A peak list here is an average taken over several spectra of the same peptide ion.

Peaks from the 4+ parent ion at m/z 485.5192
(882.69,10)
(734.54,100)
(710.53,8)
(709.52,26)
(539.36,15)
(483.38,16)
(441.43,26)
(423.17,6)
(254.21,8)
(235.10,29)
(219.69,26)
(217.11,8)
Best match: LRPVQDSFDFPVLHLR
Probability: 90%
Elemental formula: C90H139N25O23
Intensity explained: 61%
Bonds covered: 4 of 15
Order not fixed by the main ion series: L1-D6, S7-D9, P11-L15
Fragment ions:
* 441.43 = y7(2+)
* 709.52 = b6
* 710.53 = b6+i
* 734.54 = y6
* 882.69 = b15(2+)

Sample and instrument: Taxon: Zea mays. Fragmented by HCD. Fragment m/z values are accurate only to about 0.5.